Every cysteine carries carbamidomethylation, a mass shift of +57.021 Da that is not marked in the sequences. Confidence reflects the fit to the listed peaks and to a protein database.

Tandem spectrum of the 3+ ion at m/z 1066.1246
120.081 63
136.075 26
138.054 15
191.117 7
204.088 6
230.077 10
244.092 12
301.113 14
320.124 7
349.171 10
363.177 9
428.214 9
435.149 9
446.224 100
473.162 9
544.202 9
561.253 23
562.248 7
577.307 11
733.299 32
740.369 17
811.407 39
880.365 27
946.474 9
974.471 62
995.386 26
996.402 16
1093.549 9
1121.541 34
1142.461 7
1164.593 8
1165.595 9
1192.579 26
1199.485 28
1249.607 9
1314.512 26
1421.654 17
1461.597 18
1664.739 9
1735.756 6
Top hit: [+43.0058]-YRLTYAYFAGGDAGDAFDGFDFGDDPSDK
Estimated probability: 0.85
Other candidates: none
Mods: carbamylation on the N-terminus; Intensity explained: 89%; Cleavages seen: 20 of 28; Organism: Homo sapiens; Neutral mass: 3195.352 Da; Residues the ladder does not order: Y1-R2, L3-T4, G11-D12, A13-D15, G23-D24, S27-K29
Peak assignments: [(446.224, "y4"), (120.081, "imm F"), (974.471, "b7"), (811.407, "b6"), (1121.541, "b8"), (733.299, "y7"), (1199.485, "y11"), (880.365, "y8"), (995.386, "y9"), (1192.579, "b9"), (136.075, "imm Y"), (1314.512, "y12"), (561.253, "y5"), (1461.597, "y13"), (1421.654, "b12"), (740.369, "b5"), (301.113, "AGGD internal"), (244.092, "GDA internal"), (577.307, "b4"), (230.077, "GGD internal"), (349.171, "y3"), (1249.607, "b10"), (363.177, "b2"), (946.474, "a7"), (428.214, "y4-H2O"), (1664.739, "b15"), (1093.549, "a8"), (435.149, "DGFD internal"), (320.124, "FDG internal"), (1142.461, "y10"), (1735.756, "b16")]

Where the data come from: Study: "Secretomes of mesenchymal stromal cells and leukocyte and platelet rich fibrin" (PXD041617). Source species: Homo sapiens. The study compares the secreted proteome of human bone marrow mesenchymal stromal cells with that of leukocyte- and platelet-rich fibrin, an established growth-factor therapy, in the context of wound healing and regeneration. Conditioned media from three donors per group were analysed by label-free quantitative proteomics, with an additional pooled sample per group. Conditions of this sample: material: L-PRF conditioned medium; extract: conditioned medium, 3 kDa ultrafiltration. Digestion was done with trypsin. How were the spectra acquired? On LTQ Orbitrap Elite, using HCD.